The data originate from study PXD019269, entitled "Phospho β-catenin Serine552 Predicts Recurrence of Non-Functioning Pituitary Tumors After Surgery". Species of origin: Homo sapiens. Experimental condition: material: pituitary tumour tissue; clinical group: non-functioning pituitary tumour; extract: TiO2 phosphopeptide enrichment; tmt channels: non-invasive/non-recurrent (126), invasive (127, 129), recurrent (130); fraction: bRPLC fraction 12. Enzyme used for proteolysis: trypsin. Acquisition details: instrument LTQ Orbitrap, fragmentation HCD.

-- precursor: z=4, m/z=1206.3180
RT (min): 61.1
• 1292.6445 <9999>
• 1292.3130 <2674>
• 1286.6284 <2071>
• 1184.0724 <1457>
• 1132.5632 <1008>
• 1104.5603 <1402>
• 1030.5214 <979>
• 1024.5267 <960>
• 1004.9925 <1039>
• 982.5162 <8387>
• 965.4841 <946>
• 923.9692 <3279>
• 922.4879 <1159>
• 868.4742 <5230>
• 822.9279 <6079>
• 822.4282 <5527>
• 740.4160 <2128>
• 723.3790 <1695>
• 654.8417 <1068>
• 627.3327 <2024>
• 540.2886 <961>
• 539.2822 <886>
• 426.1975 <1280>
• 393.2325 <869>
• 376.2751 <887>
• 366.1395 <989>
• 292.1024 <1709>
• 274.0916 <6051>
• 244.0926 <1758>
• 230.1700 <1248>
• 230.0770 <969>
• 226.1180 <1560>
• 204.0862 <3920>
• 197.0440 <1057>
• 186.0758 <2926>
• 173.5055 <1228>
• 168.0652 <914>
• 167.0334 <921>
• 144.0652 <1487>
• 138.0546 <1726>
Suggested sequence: (tmt)-YSFLQNPQTSLC(cam)FSESIPTPSNREETQQK(tmt) with O-linked sugar of composition HexNAc1Hex1NeuAc2 (+947.323 Da) (unlocalised)
Est. probability: 0.90
Alternatives: none
Measured neutral mass: 4821.243 Da
Annotated peaks: 1292.6445 = Y0 3+ 13C, 982.5162 = b6, 822.9279 = y12 2+ 13C, 274.0916 = oxonium NeuAc-H2O, 822.4282 = y12 2+, 868.4742 = b5, 204.0862 = oxonium HexNAc, 186.0758 = oxonium HexNAc-H2O, 1292.3130 = Y0 3+, 740.4160 = b4, 627.3327 = b3, 138.0546 = oxonium HexNAc fragment, 292.1024 = oxonium NeuAc, 723.3790 = y10 2+, 226.1180 = int PQ, 144.0652 = oxonium HexNAc fragment, 1184.0724 = y18 2+, 230.1700 = tag ion, 922.4879 = y14 2+, 1132.5632 = y27 3+, 366.1395 = oxonium HexHexNAc, 1030.5214 = y16 2+, 965.4841 = b6-NH3, 168.0652 = oxonium HexNAc-2H2O, 376.2751 = y1, 393.2325 = b1